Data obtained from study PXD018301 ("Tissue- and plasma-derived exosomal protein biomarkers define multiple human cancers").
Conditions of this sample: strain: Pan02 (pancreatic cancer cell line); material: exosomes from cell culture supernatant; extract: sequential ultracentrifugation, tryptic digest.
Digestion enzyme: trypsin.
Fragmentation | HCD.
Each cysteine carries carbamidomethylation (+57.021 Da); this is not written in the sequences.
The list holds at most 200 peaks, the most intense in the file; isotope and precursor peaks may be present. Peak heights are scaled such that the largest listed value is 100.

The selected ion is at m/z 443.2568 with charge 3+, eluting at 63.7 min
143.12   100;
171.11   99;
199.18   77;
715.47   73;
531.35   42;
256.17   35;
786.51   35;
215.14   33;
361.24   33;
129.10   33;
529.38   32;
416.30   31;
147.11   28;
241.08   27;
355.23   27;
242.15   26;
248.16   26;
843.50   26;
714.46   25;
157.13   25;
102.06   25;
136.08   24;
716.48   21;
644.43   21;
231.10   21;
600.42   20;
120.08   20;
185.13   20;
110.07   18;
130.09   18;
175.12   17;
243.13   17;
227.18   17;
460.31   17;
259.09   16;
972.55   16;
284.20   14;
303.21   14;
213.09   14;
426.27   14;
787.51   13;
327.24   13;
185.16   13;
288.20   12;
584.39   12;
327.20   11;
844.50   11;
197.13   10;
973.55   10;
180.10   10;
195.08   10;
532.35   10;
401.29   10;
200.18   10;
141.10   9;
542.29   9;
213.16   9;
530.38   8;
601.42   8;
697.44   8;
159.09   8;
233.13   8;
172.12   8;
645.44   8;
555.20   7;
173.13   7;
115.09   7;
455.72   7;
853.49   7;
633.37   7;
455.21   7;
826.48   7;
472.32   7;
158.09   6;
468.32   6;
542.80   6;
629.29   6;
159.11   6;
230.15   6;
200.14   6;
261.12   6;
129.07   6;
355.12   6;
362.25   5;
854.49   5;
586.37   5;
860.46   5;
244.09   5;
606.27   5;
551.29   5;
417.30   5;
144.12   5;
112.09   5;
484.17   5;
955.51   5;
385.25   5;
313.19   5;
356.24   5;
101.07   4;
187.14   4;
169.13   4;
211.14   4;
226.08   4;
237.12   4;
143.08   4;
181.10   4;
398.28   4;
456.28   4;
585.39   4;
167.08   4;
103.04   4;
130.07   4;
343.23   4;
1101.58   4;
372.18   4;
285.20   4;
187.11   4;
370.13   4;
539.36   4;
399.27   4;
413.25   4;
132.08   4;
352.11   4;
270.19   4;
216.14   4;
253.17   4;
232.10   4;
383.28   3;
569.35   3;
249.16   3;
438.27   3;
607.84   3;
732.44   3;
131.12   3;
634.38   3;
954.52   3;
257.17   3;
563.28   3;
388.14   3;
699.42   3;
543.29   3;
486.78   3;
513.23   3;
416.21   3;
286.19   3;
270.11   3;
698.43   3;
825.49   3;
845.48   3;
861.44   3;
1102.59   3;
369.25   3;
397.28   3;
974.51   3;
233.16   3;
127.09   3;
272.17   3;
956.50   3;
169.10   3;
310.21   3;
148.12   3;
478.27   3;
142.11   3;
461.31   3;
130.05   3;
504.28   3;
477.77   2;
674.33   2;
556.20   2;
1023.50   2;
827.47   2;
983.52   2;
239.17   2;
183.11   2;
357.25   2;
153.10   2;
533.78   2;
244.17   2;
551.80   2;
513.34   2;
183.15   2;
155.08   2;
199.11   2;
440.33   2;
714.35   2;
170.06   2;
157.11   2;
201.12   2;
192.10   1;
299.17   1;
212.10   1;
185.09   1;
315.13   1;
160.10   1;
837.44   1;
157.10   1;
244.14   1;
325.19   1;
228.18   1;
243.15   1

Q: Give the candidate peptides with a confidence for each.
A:
* LLEEENALLRK	high, 99%

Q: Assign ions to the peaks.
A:
m/z 199.18: a2
m/z 129.10: y1-H2O
m/z 529.38: y4
m/z 416.30: y3
m/z 147.11: y1
m/z 843.50: y7
m/z 714.46: y6
m/z 102.06: immonium E
m/z 600.42: y5
m/z 130.09: y1-NH3
m/z 227.18: b2
m/z 972.55: y8
m/z 303.21: y2
m/z 844.50: y7 M+1
m/z 973.55: y8 M+1
m/z 200.18: a2 M+1
m/z 542.29: y9-H2O^2+
m/z 530.38: y4 M+1
m/z 601.42: y5 M+1
m/z 697.44: y6-NH3
m/z 826.48: y7-NH3
m/z 542.80: y9-H2O^2+ M+1
m/z 200.14: y3-NH3^2+
m/z 417.30: y3 M+1
m/z 112.09: immonium R-NH3
m/z 955.51: y8-NH3
m/z 1101.58: y9
m/z 372.18: internal-LEE
m/z 370.13: internal-EEE-H2O
m/z 399.27: y3-NH3
m/z 413.25: y7-H2O^2+
m/z 383.28: internal-LLR
m/z 607.84: y10^2+
m/z 388.14: internal-EEE
m/z 486.78: y8^2+
m/z 286.19: y2-NH3
m/z 825.49: y7-H2O
m/z 1102.59: y9 M+1
m/z 148.12: y1 M+1
m/z 478.27: y8-H2O^2+ M+1
m/z 477.77: y8-H2O^2+
m/z 299.17: internal-NAL
m/z 315.13: internal-ENA
m/z 228.18: b2 M+1

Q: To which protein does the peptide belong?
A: Zinc finger CCCH domain-containing protein 10 (Zc3h10, Q8R205, Mus musculus), residues 240 to 250.